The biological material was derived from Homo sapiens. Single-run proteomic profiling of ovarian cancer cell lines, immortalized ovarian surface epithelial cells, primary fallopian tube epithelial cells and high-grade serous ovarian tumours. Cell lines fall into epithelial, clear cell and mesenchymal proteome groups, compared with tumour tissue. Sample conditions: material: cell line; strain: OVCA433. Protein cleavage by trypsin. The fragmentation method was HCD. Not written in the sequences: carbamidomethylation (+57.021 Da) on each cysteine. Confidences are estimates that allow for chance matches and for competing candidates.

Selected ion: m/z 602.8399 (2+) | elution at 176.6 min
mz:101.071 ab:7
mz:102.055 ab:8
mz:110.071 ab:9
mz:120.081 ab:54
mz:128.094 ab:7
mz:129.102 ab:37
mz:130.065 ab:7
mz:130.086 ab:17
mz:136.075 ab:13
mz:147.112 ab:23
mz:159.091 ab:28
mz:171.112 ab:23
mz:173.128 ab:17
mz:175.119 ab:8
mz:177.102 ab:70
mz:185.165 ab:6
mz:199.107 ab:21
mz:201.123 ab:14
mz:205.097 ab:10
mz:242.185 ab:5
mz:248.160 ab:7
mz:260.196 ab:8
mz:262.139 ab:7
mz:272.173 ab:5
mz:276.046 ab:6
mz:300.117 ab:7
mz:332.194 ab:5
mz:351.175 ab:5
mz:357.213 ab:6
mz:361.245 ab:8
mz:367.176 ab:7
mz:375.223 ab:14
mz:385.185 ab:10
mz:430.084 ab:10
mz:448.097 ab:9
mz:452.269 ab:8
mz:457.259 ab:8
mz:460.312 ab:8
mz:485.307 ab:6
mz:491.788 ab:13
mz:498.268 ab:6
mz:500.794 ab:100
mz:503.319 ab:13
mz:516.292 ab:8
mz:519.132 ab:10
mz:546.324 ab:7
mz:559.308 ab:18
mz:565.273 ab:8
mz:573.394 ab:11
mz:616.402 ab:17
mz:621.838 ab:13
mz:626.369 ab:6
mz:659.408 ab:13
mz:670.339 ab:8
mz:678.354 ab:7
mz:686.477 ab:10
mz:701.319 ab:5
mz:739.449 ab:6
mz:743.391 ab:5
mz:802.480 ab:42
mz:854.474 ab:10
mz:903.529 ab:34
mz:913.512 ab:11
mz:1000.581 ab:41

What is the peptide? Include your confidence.
GFPTWLKLDK (prob. 99%)

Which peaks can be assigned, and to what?
imm. F at 120.08, y1-H2O at 129.10, y1-NH3 at 130.09, y1 at 147.11, imm. W at 159.09, int. PT-CO at 171.11, a2 at 177.10, int. PT at 199.11, b2 at 205.10, int. LK at 242.19, y2 at 262.14, y3-H2O at 357.21, y3 at 375.22, b4-H2O at 385.19, y7++ at 452.27, y4-H2O at 485.31, y8-H2O++ at 491.79, int. PTWL at 498.27, y8++ at 500.79, y4 at 503.32, y5 at 616.40, int. PTWLK at 626.37, int. PTWLKL at 739.45, y6 at 802.48, y7 at 903.53, y8 at 1000.58

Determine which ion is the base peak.
For m/z 500.794, the assignment is y8++: the last 8 residues (PTWLKLDK), charge 2+.